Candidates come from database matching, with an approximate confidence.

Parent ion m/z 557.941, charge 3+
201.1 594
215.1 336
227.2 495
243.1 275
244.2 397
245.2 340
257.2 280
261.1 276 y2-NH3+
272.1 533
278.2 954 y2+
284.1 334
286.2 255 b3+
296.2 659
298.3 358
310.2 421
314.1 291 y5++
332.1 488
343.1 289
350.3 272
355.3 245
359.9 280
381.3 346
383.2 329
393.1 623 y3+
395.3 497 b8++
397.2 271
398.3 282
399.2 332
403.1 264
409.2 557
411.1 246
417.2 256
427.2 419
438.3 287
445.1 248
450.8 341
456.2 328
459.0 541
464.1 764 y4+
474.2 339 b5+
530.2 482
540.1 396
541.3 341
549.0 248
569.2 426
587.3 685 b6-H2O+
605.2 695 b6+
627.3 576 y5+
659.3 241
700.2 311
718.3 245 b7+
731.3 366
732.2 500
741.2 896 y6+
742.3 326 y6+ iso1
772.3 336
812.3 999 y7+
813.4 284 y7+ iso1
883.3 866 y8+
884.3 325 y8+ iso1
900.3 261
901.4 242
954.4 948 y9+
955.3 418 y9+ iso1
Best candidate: LATSTMIAAANYADMK
How sure: 99%
Theoretical neutral mass: 1670.8008 Da; Explained intensity: 42%; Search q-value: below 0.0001; From protein: Regulatory protein RapK (rapK, O34930); Species: Bacillus subtilis; Observed mass: 1670.801 Da; Residues the ladder does not order: L1-T3, S4-T5, M15-K16

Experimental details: The sample is from Bacillus subtilis subsp. subtilis NCIB 3610 = ATCC 6051 = DSM 10. The sample: strain: NCIB 3610; material: pellicle biofilm cells; time: 32 h. The sample was digested using trypsin. Fragmentation was carried out by HCD. Fragment masses are of low resolution, good to about 0.5 m/z.